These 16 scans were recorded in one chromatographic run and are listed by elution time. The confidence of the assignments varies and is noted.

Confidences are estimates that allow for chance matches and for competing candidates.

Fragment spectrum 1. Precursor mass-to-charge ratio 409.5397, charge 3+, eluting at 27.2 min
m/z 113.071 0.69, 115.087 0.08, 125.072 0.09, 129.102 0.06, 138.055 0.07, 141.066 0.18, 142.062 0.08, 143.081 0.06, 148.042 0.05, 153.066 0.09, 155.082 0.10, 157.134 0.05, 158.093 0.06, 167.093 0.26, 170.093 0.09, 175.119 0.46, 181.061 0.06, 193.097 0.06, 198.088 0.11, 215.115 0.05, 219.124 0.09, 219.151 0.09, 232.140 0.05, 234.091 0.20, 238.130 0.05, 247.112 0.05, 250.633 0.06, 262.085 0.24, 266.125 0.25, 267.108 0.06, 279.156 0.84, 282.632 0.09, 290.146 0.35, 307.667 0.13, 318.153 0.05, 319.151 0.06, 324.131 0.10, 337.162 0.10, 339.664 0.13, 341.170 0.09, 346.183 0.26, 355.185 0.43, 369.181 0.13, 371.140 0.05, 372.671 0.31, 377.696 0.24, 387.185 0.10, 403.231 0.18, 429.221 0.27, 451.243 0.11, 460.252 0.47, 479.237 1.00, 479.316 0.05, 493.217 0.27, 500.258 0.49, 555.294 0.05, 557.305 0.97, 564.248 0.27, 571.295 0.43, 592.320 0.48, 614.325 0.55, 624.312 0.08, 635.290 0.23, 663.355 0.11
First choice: H[Carbamidomethyl]AAAALAAM[Oxidation]NGR
Reliability: 45%
Next best: [Carbamidomethyl]-HAAAALAAM[Oxidation]NGR, probability 30%
Positional isomers that this scan does not fully resolve.
Assigned peaks, taking the likeliest candidate:
y1: 175.119
y2: 232.140
y3: 346.183
y4: 493.217
y4++: 247.112
y5: 564.248
y5++: 282.632
y6: 635.290
y6++: 318.153
b2: 266.125
b3: 337.162
b5: 479.237
b6: 592.320
b7: 663.355
y1-NH3: 158.093
y2-NH3: 215.115
y4-CH4SO: 429.221
y5-CH4SO: 500.258
y5-CH4SO++: 250.633
y6-CH4SO: 571.295
b3-H2O: 319.151
a1: 167.093
a2: 238.130
a5: 451.243

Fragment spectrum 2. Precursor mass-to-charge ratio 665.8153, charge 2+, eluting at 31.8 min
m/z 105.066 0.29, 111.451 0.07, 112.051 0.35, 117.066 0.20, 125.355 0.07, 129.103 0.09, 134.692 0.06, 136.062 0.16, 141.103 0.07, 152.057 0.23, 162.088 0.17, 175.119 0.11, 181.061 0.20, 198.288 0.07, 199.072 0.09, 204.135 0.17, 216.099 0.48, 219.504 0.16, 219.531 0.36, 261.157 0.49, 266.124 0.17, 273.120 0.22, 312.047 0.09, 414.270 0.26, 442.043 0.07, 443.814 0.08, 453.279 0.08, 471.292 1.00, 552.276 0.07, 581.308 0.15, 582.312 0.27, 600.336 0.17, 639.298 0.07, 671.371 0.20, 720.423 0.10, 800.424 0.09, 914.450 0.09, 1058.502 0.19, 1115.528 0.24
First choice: SQGSGNEAE[Carbamidomethyl]PLGK
Reliability: 30%
Next best: SQGSGNEAEPLGK[Carbamidomethyl], probability 20%
Positional isomers that this scan does not fully resolve.
Assigned peaks, taking the likeliest candidate:
y2: 204.135
y4: 414.270
y5: 600.336
y6: 671.371
y7: 800.424
y8: 914.450
y10: 1058.502
y11: 1115.528
b2: 216.099
b3: 273.120
y1-H2O: 129.103
b2-NH3: 199.072

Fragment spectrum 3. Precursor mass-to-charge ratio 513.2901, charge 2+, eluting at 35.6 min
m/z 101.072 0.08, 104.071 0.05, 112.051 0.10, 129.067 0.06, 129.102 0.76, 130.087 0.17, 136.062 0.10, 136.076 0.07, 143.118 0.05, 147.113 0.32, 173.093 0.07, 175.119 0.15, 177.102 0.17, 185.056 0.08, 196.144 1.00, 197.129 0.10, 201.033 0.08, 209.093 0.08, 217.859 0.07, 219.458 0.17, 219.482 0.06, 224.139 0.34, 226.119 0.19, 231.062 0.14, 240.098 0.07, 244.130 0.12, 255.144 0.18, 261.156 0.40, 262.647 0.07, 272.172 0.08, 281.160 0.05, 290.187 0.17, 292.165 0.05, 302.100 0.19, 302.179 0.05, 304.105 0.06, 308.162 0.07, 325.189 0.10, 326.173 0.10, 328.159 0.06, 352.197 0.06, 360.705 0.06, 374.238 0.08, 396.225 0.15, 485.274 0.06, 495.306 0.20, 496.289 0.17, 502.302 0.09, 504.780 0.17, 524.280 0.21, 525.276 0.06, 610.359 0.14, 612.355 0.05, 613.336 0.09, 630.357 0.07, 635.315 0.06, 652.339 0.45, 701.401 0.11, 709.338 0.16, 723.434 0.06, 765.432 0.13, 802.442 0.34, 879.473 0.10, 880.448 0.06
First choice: no peptide assigned

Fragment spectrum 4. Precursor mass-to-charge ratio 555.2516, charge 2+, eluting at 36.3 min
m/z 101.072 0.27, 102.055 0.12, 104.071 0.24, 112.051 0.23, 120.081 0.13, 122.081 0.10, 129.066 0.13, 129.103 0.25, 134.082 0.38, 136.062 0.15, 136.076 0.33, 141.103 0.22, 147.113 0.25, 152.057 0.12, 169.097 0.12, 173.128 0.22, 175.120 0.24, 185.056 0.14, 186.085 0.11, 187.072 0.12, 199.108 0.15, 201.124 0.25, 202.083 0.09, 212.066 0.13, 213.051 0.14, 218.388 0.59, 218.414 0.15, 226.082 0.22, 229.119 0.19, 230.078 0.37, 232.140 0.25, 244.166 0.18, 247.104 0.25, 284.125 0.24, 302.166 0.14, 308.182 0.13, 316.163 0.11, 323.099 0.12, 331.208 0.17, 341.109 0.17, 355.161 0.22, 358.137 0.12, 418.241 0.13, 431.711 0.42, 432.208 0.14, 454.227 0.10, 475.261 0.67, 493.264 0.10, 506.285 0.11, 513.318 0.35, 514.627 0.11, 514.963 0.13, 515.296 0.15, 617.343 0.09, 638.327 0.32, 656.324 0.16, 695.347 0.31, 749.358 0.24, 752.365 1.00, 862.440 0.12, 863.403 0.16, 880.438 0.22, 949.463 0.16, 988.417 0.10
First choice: DNQGGYGSVGR
Reliability: 99%
Monoisotopic mass: 1108.4897 Da
Termini: one end was not made by the enzyme
Assigned peaks:
y1: 175.120
y2: 232.140
y3: 331.208
y4: 418.241
y5: 475.261
y6: 638.327
y7: 695.347
y8: 752.365
y9: 880.438
b2: 230.078
b3: 358.137
y9-NH3: 863.403
y9-H2O++: 431.711
y9-NH3++: 432.208
b2-H2O: 212.066
b2-NH3: 213.051
b3-NH3: 341.109
a2: 202.083
imm. Q: 101.072
imm. Y: 136.076

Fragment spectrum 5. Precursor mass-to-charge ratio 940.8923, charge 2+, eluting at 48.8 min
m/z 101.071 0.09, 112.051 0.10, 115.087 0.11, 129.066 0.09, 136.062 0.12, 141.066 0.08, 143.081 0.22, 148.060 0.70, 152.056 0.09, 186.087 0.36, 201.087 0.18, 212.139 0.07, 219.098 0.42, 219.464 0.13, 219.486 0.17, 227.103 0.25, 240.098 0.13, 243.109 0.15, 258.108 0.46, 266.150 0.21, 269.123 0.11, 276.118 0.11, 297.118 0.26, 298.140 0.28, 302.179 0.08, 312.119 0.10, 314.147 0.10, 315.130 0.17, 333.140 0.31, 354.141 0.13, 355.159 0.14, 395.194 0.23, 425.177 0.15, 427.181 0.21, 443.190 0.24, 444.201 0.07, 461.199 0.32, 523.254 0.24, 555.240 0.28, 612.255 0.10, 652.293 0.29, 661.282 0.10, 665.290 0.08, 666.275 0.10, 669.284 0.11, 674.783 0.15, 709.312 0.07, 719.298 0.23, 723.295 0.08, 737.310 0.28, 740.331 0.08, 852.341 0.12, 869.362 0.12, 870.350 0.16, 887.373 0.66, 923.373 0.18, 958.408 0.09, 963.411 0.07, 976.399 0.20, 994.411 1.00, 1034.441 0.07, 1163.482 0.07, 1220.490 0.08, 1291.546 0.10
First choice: AADPPAEN[Ammonia-loss]SSAPEAEQGGAE
Reliability: 70%
Assigned peaks:
y1: 148.060
y2: 219.098
y3: 276.118
y4: 333.140
y5: 461.199
y7: 661.282
y9: 887.373
y10: 958.408
b2: 143.081
b3: 258.108
b4: 355.159
b6: 523.254
b7: 652.293
b10: 923.373
b11: 994.411
b14: 1291.546
y2-H2O: 201.087
y4-H2O: 315.130
y5-H2O: 443.190
y9-H2O: 869.362
y9-NH3: 870.350
b3-H2O: 240.098
b11-H2O: 976.399
a2: 115.087
internal-GA: 129.066
internal-QG: 186.087
internal-PE: 227.103
internal-QGG: 243.109
internal-PPA: 266.150
internal-PAE: 298.140
internal-QGGA: 314.147
internal-PPAE: 395.194
internal-PEAE: 427.181
internal-PEAEQ: 555.240
imm. Q: 101.071

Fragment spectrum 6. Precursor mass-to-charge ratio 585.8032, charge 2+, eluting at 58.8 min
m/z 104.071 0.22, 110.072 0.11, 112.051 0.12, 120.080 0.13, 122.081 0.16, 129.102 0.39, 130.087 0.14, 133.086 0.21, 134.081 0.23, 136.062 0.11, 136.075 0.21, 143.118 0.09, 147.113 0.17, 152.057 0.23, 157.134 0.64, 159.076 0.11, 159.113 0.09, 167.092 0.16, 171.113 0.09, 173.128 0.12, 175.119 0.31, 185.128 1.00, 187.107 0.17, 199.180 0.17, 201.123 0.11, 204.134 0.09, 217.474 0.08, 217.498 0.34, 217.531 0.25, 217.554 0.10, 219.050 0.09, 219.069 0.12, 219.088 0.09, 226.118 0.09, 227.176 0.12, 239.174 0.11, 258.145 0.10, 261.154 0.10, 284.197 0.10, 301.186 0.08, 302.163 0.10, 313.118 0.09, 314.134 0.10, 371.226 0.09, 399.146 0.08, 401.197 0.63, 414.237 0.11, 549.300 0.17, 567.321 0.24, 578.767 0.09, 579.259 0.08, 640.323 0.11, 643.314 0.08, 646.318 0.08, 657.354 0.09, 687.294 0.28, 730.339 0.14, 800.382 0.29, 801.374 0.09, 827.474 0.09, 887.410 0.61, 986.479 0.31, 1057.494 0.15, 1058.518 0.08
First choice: IAVSIED[Dehydrated]EANK
Reliability: 55%
Next best: IAVSIE[Dehydrated]DEANK, probability 15%; IAVSIEDE[Dehydrated]ANK, probability 15%
Positional isomers that this scan does not fully resolve.
Assigned peaks, taking the likeliest candidate:
y1: 147.113
y2: 261.154
y6: 687.294
y7: 800.382
y8: 887.410
y9: 986.479
b2: 185.128
b3: 284.197
b4: 371.226
y1-H2O: 129.102
y1-NH3: 130.087
a2: 157.134
internal-AVS: 258.145

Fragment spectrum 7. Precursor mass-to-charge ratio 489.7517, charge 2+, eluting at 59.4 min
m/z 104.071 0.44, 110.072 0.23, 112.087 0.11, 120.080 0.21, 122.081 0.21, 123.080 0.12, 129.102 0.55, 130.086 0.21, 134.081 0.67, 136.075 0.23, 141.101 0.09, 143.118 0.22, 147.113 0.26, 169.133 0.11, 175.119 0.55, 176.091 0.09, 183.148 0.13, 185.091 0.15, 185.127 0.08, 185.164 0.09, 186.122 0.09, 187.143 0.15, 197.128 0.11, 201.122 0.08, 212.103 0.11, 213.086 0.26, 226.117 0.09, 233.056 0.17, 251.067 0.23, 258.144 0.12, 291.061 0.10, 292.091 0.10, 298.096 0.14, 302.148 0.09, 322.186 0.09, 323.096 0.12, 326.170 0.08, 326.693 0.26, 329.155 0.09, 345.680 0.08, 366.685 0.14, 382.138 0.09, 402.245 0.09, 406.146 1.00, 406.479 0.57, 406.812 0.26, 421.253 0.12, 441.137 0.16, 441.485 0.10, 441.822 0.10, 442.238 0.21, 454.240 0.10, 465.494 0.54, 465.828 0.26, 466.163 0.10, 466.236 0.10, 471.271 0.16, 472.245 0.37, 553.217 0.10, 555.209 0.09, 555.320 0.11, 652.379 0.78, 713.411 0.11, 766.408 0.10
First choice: DPNPIID[Dehydrated]GR
Reliability: 85%
Monoisotopic mass: 977.4930 Da
Assigned peaks:
y1: 175.119
y3: 329.155
y4: 442.238
y5: 555.320
y6: 652.379
y6++: 326.693
y7: 766.408
b2: 213.086
a2: 185.091
imm. R-NH3: 112.087

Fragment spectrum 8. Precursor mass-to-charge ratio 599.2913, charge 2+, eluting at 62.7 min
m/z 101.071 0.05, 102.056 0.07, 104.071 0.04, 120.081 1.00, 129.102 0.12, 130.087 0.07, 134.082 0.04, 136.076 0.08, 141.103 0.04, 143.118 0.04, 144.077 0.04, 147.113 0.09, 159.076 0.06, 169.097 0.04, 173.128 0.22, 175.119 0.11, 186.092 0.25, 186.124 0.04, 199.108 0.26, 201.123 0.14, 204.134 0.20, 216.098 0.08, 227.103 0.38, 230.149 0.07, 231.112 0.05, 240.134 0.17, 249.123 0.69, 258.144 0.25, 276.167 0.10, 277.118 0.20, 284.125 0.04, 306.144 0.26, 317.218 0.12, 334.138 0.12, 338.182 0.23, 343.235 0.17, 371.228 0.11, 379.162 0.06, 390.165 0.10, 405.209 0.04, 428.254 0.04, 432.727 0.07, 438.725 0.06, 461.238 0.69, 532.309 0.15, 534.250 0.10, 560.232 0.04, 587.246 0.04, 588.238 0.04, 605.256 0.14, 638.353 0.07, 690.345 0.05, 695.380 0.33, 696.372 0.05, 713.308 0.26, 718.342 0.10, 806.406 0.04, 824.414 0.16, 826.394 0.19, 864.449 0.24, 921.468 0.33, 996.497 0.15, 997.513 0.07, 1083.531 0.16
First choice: unknown

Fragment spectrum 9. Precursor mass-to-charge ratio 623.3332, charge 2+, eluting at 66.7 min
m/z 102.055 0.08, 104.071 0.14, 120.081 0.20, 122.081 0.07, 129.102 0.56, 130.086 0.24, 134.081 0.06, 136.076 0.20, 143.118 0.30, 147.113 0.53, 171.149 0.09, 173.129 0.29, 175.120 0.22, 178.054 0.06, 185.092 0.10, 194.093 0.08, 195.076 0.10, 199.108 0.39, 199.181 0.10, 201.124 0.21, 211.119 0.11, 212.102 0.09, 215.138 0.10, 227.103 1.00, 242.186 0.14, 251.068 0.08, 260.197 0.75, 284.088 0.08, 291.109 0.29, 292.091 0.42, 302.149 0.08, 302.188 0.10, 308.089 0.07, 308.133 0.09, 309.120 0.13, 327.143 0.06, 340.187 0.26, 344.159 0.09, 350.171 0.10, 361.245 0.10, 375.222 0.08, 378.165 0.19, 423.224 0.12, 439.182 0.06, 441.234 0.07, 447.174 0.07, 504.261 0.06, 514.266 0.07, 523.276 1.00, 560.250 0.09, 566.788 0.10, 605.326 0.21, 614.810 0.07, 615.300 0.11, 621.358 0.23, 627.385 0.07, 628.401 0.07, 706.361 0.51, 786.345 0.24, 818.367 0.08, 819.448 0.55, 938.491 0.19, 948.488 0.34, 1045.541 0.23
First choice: LSPEITTEDIK
Reliability: 99%
Monoisotopic mass: 1244.6500 Da
Termini: one end was not made by the enzyme
Assigned peaks:
y1: 147.113
y2: 260.197
y3: 375.222
y4: 504.261
y6: 706.361
y7: 819.448
y8: 948.488
y9: 1045.541
y9++: 523.276
y10++: 566.788
b2: 201.124
y1-H2O: 129.102
y1-NH3: 130.086
y2-H2O: 242.186
y9-H2O++: 514.266
a2: 173.129
internal-PEI: 340.187
internal-PEIT: 441.234
internal-TTED: 447.174
imm. E: 102.055

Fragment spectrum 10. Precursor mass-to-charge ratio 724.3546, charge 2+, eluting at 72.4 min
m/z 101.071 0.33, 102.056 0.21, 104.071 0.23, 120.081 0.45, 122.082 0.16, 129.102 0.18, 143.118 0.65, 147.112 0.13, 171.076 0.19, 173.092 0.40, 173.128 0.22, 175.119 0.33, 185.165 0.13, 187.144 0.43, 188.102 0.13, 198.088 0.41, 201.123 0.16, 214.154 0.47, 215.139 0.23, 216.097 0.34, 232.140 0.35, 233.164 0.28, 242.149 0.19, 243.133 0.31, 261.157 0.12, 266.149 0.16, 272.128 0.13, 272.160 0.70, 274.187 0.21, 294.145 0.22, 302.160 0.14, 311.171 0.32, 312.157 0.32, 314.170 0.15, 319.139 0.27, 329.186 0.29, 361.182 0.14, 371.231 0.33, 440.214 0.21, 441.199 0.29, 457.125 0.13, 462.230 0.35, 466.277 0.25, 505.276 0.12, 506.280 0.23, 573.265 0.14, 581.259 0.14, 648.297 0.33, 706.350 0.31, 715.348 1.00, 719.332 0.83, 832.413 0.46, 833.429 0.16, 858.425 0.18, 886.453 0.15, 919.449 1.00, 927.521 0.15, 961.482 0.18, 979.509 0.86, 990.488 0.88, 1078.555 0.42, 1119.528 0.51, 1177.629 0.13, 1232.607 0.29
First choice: QSLEASLAE[Carbamidomethyl]TEGR
Reliability: 90%
Monoisotopic mass: 1446.6951 Da
Assigned peaks:
y1: 175.119
y2: 232.140
y3: 361.182
y4: 462.230
y5: 648.297
y6: 719.332
y7: 832.413
y8: 919.449
y9: 990.488
y10: 1119.528
y11: 1232.607
b2: 216.097
b3: 329.186
b2-H2O: 198.088
b3-H2O: 311.171
b3-NH3: 312.157
b4-H2O: 440.214
b4-NH3: 441.199
a1: 101.071
a2: 188.102
precursor-H2O++: 715.348
internal-SL-CO: 173.128
internal-SL: 201.123
internal-LE-CO: 215.139
internal-LE: 243.133
internal-ASL: 272.160
internal-LEA: 314.170
imm. E: 102.056

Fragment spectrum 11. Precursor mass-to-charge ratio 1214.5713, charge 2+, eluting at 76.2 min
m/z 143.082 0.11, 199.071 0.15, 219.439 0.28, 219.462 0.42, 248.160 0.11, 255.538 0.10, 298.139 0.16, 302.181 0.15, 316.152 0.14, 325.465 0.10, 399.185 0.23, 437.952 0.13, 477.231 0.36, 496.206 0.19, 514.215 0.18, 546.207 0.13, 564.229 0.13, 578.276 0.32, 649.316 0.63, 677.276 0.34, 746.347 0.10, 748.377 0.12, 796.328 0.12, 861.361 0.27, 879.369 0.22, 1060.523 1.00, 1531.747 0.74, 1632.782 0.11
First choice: ESVTDYTTPSSSLPNTVATNN[Deamidated]TK
Reliability: 60%
Next best: ESVTDYTTPSSSLPNTVATN[Deamidated]NTK, probability 30%
Positional isomers that this scan does not fully resolve.
Assigned peaks, taking the likeliest candidate:
y2: 248.160
y4: 477.231
y5: 578.276
y6: 649.316
y7: 748.377
y10: 1060.523
y15: 1531.747
y16: 1632.782
b3: 316.152
b7: 796.328
b2-H2O: 199.071
b3-H2O: 298.139
b4-H2O: 399.185
b5-H2O: 514.215
b6-H2O: 677.276
b8-H2O: 879.369

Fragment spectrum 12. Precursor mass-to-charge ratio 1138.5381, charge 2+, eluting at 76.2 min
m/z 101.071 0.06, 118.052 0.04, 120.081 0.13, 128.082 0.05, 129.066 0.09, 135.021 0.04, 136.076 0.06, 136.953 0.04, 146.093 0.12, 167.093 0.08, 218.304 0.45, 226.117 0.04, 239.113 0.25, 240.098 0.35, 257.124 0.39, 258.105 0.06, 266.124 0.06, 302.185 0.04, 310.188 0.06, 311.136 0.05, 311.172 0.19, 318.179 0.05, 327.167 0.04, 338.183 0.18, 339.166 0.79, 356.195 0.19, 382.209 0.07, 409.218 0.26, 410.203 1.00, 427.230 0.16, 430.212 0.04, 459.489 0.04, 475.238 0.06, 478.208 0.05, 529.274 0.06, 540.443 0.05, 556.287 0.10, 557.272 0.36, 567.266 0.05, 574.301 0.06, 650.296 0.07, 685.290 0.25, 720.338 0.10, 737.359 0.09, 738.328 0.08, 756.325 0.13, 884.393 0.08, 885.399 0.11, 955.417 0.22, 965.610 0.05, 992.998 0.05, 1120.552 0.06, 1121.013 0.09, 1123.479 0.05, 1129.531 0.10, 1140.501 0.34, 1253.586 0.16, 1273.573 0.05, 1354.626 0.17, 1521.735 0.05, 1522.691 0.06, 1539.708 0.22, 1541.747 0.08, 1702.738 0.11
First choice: QQVAFYGQTLGQAQAH[Carbamidomethyl]SQEQ
Reliability: 70%
Assigned peaks:
y5: 685.290
y6: 756.325
y7: 884.393
y8: 955.417
y10: 1140.501
y11: 1253.586
y12: 1354.626
y14: 1539.708
b2: 257.124
b3: 356.195
b4: 427.230
b5: 574.301
b6: 737.359
y1-H2O: 129.066
y2-H2O: 258.105
y10-NH3: 1123.479
y14-NH3: 1522.691
b2-H2O: 239.113
b2-NH3: 240.098
b3-H2O: 338.183
b3-NH3: 339.166
b4-H2O: 409.218
b4-NH3: 410.203
b5-H2O: 556.287
b5-NH3: 557.272
b6-NH3: 720.338
a1: 101.071
precursor-H2O++: 1129.531
internal-AH[Carbamidomethyl]: 266.124
internal-VAF: 318.179
imm. F: 120.081
imm. Y: 136.076

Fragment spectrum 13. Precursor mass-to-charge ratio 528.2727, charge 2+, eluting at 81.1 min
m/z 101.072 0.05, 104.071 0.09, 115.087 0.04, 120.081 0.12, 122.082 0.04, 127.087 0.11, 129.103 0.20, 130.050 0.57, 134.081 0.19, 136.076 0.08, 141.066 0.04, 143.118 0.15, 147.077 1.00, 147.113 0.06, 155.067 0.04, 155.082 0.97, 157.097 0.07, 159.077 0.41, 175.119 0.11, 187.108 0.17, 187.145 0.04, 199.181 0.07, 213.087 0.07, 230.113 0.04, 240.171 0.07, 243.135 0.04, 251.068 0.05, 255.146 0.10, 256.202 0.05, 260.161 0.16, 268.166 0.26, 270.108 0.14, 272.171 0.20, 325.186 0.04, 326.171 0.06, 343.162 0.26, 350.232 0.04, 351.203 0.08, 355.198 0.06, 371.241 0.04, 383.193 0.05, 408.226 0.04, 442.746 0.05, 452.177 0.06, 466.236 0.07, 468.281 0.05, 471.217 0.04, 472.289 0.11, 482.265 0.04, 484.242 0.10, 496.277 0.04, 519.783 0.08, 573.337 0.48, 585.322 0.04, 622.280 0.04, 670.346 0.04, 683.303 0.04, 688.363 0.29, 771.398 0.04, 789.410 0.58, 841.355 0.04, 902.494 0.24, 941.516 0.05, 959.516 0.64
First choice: GVE[Carbamidomethyl]AGPDLLQ
Reliability: 70%
Next best: [Carbamidomethyl]-GVEAGPDLLQ, probability 20%
Positional isomers that this scan does not fully resolve.
Assigned peaks, taking the likeliest candidate:
y1: 147.077
y2: 260.161
y5: 585.322
b2: 157.097
b3: 343.162
b5: 471.217
b7: 683.303
y1-NH3: 130.050
y2-NH3: 243.135
a2: 129.103
internal-GPD: 270.108
internal-PDL: 326.171
internal-GPDL: 383.193
imm. Q: 101.072

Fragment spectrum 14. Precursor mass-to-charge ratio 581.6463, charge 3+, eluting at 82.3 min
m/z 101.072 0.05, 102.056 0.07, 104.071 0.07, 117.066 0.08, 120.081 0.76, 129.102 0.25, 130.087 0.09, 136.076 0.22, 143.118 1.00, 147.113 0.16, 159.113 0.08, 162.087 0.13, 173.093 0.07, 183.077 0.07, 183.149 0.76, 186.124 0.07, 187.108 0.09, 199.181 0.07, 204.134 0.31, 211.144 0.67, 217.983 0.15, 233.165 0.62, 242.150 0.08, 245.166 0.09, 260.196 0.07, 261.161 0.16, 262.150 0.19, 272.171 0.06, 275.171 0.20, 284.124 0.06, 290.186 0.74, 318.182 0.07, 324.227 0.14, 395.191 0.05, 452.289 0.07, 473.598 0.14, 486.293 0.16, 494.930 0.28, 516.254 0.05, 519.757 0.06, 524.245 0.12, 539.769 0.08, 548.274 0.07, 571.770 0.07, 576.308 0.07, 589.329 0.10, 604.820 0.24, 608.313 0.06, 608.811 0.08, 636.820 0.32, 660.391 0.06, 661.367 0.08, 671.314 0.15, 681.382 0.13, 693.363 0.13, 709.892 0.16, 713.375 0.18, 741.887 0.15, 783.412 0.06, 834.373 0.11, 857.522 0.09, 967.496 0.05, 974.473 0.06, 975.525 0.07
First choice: LFPLIQTM[Oxidation]H[Carbamidomethyl]SNLAGK
Reliability: 75%
Assigned peaks:
y1: 147.113
y2: 204.134
y3: 275.171
y6: 589.329
y7: 783.412
y9++: 516.254
y11++: 636.820
y12++: 693.363
y13++: 741.887
y13+++: 494.930
b2: 261.161
y1-H2O: 129.102
y1-NH3: 130.087
y2-H2O: 186.124
y2-NH3: 187.108
y9-CH4SO: 967.496
y10-NH3++: 571.770
y11-CH4SO++: 604.820
y12-CH4SO++: 661.367
y13-CH4SO++: 709.892
a2: 233.165
internal-LAG: 242.150
internal-PLI: 324.227
internal-PLIQ: 452.289
imm. Q: 101.072
imm. F: 120.081

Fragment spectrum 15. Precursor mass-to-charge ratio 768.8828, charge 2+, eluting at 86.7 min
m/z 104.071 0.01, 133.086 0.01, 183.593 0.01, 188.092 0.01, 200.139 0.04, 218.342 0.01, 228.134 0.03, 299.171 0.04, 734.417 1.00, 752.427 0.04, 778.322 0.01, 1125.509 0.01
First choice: [Carbamidomethyl]-GLAITFVSDENDAK
Reliability: 40%
Assigned peaks:
y7: 778.322
y10: 1125.509
b2: 228.134
b3: 299.171
a2: 200.139

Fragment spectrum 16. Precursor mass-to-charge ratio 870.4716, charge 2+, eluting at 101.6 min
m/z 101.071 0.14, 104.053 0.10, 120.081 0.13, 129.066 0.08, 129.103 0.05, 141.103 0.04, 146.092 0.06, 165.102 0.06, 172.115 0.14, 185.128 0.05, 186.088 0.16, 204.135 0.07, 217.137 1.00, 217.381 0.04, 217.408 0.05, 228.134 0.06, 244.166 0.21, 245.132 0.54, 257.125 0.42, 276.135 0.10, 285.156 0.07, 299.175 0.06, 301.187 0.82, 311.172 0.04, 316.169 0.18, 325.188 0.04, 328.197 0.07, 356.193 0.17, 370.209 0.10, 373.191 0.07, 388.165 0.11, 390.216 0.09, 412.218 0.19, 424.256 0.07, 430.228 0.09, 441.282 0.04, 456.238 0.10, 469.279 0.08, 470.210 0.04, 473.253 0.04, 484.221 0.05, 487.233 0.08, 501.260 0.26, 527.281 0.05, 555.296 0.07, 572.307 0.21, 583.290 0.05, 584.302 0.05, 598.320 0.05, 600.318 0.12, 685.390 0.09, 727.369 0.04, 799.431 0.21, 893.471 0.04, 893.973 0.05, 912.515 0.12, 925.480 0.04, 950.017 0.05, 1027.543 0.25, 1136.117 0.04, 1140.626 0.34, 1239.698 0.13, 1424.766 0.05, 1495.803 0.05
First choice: MIAGQVLDINLAAE[Carbamidomethyl]PK
Reliability: 60%
Next best: MIAGQVLDINLAAEPK[Carbamidomethyl], probability 10%
Positional isomers that this scan does not fully resolve.
Assigned peaks, taking the likeliest candidate:
y2: 244.166
y3: 430.228
y5: 572.307
y6: 685.390
y7: 799.431
y8: 912.515
y9: 1027.543
y10: 1140.626
y13: 1424.766
y14: 1495.803
b2: 245.132
b3: 316.169
b4: 373.191
b6: 600.318
y1-H2O: 129.103
y3-H2O: 412.218
b5-NH3: 484.221
b6-NH3: 583.290
a2: 217.137
internal-AG: 129.066
internal-IA: 185.128
internal-GQ: 186.088
internal-QV: 228.134
internal-AGQ: 257.125
internal-GQV: 285.156
internal-AGQV: 356.193
internal-IAGQ: 370.209
imm. Q: 101.071
imm. M: 104.053

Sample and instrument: The material is from Homo sapiens. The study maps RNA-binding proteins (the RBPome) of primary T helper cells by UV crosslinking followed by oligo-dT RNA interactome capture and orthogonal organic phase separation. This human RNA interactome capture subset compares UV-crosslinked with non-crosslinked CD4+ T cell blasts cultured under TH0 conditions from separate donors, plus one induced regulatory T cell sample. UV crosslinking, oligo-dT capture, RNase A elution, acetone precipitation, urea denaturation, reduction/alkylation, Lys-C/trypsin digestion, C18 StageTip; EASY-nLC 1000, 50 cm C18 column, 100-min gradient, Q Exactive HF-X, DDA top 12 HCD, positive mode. Conditions of this sample: material: CD4+ T helper cells (TH0 culture); treatment: UV crosslinking; extract: oligo-dT RNA interactome capture eluate, RNase treated. Digestion was done with trypsin. Spectra were acquired by HCD fragmentation.